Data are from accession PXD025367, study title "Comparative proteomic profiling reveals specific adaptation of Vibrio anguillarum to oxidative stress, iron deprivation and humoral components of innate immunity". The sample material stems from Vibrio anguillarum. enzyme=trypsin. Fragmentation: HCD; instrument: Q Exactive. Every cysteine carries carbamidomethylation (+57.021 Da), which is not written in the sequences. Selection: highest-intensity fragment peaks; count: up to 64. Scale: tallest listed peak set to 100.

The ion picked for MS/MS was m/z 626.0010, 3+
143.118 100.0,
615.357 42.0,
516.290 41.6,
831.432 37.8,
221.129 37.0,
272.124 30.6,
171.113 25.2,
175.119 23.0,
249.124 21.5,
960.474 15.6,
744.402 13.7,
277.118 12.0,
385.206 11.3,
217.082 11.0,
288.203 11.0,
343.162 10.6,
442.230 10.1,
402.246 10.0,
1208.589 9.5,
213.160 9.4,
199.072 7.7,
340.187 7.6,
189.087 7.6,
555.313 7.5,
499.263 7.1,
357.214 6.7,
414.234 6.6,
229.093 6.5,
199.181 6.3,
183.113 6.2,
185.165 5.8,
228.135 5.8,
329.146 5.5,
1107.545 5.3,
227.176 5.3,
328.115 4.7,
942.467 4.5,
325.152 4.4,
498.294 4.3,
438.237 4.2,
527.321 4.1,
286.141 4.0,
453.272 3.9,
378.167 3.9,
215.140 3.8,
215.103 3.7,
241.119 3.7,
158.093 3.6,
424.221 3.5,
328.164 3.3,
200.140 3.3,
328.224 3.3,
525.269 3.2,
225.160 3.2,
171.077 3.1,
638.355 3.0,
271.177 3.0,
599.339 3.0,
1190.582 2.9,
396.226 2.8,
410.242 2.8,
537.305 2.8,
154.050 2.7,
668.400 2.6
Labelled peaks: y1 +R 175.119 | y2 +I 288.203 | y3 +N 402.246 | y4 +N 516.290 | y5 +V 615.357 | y6 +E 744.402 | y7 +S 831.432 | y8 +E 960.474 | y9 +F 1107.545 | y10 +T 1208.589 | b2 +GI 171.113 | b3 +G 228.135 | b4 +D 343.162 | b5 +V 442.230 | b6 +L 555.313 | b7 +I 668.400 | y1-NH3 158.093 | y2-NH3 271.177 | y4-NH3 499.263 | y8-H2O 942.467 | y10-H2O 1190.582 | b4-H2O 325.152 | b5-H2O 424.221 | b6-H2O 537.305 | a2 143.118 | a3 200.140 | a5 414.234 | a6 527.321 | VL-CO internal 185.165 | ES-CO internal 189.087 | ES-H2O internal 199.072 | LI-CO internal 199.181 | VL internal 213.160 | DV internal 215.103 | IT internal 215.140 | ES internal 217.082 | TF-CO internal 221.129 | LI internal 227.176 | NN internal 229.093 | TF internal 249.124 | GDV internal 272.124 | FE internal 277.118 | IGD internal 286.141 | VNN internal 328.164 | LIT internal 328.224 | TFE internal 378.167 | IGDV internal 385.206
Hits:
#1 GIGDVLITFESEVNNIR (prob. 99%)
Chemical formula: C82H134N22O28; Theoretical neutral mass: 1874.9738 Da; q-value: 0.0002; Measured neutral mass: 1874.981 Da